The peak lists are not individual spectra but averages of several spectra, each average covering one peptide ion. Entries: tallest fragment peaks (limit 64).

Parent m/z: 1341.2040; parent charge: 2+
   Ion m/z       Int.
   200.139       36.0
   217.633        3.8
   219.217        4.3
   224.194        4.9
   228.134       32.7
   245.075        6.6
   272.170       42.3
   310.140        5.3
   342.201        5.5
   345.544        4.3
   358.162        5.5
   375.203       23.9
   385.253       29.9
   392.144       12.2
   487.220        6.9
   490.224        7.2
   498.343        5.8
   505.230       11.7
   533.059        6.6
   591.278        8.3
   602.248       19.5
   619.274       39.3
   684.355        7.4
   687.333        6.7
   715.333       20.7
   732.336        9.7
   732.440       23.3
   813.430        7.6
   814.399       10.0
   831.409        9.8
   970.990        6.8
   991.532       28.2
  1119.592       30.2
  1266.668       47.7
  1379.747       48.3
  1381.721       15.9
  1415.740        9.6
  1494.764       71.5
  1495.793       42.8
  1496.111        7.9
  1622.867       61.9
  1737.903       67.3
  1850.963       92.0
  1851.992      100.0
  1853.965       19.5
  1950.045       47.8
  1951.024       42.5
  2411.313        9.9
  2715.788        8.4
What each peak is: 272.17 -> y2, 385.25 -> y3, 498.34 -> y4, 732.44 -> y6, 991.53 -> y8, 1119.59 -> y9, 1266.67 -> y10, 1379.75 -> y11, 1494.76 -> y12, 1622.87 -> y13, 1737.90 -> y14, 228.13 -> b2, 375.20 -> b3, 490.22 -> b4, 619.27 -> b5, 732.34 -> b6, 831.41 -> b7, 1415.74 -> b12, 602.25 -> b5-NH3, 715.33 -> b6-NH3, 813.43 -> b7-H2O, 814.40 -> b7-NH3, 200.14 -> a2, 591.28 -> a5, 245.08 -> DE internal, 342.20 -> ELV internal, 358.16 -> DEL internal, 392.14 -> FDE internal, 505.23 -> LFDE internal
Likeliest peptide: NLFDELVLDKDLFQC(cam)VSFIIPR, almost certain
Modified residues: carbamidomethylation on C15 | Chemical formula: C124H193N29O35S | Share of listed intensity explained: 62% | Cleavages seen: 17 of 21 | Protein: Murinoglobulin-1 (Mug1, P28665) | Position in protein: 72-93 | Taxon: Mus musculus

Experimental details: The sample was taken from Mus musculus. The fragmentation method was HCD.